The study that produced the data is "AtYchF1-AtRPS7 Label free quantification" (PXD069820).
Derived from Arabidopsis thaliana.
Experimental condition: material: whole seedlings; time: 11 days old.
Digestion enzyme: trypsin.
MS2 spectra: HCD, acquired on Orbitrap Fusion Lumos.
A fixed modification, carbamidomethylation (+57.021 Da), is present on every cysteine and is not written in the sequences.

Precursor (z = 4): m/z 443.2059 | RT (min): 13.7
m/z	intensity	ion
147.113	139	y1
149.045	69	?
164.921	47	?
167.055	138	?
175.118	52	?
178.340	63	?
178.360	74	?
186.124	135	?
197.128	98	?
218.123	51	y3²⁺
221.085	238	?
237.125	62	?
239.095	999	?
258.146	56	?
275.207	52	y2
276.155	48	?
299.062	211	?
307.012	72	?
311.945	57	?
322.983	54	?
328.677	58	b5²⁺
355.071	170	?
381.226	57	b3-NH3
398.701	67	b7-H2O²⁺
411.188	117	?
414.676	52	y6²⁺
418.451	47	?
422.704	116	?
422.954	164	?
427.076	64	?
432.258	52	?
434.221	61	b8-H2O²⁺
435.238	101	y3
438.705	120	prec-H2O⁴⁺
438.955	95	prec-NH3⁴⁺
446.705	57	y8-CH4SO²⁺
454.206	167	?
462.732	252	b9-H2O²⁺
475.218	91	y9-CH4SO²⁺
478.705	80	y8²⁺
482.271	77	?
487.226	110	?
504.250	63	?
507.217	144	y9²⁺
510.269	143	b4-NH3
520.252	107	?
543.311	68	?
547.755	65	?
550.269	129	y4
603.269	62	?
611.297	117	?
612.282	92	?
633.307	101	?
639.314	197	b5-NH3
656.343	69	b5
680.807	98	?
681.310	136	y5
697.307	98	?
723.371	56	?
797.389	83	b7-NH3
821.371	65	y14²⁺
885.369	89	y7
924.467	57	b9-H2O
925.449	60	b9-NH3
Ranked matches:
  QLREETGAGM[Oxidation]MDCKK 65%
  QLREETGAGMM[Oxidation]DCKK 30%
Neutral mass: 1768.794 Da